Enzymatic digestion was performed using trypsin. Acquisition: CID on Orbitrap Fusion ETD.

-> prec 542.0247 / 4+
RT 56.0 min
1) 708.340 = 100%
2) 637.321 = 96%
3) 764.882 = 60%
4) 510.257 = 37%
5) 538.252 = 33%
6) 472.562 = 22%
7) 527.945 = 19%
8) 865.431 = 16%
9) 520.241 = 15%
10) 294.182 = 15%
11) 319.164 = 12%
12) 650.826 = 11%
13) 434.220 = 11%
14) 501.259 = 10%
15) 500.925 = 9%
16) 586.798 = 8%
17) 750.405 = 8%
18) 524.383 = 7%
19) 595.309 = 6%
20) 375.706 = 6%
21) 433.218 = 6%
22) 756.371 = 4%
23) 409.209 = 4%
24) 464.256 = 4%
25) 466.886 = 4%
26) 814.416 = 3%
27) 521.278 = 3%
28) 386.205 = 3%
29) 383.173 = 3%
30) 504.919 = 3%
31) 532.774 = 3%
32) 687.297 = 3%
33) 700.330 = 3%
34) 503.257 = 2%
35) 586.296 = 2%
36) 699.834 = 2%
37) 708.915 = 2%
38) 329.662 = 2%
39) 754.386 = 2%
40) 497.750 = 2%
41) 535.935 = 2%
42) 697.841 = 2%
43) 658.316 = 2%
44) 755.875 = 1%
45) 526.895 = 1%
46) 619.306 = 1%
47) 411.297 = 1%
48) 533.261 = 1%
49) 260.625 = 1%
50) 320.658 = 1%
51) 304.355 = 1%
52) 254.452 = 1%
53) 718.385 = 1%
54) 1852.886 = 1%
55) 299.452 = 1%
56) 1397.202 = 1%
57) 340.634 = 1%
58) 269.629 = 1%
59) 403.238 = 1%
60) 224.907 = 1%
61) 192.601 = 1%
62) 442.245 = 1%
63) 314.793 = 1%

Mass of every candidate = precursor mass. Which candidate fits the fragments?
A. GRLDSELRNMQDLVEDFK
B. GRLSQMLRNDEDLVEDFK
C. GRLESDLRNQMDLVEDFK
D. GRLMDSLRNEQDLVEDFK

A
b and y ions matched in the spectrum: 28 for A, 19 for B, 26 for C and 19 for D.

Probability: 99%
What each peak is:
ion	m/z
y2	294.18
y3	409.21
y4	538.25
y4^2+	269.63
y5	637.32
y5^2+	319.16
y6	750.41
y6^2+	375.71
y7	865.43
y7^2+	433.22
y11^2+	697.84
y12^2+	754.39
y12^3+	503.26
b4	442.25
b6	658.32
b6^2+	329.66
b7^2+	386.21
b8^2+	464.26
b9^2+	521.28
b10^2+	586.80
b11^2+	650.83
b11^3+	434.22
b12^2+	708.34
b12^3+	472.56
b13^2+	764.88
b13^3+	510.26
b14^2+	814.42
b15^3+	586.30
y4-H2O	520.24
y4-H2O^2+	260.63
y5-H2O	619.31
b6-H2O^2+	320.66
b13-H2O^2+	755.88
b13-NH3^2+	756.37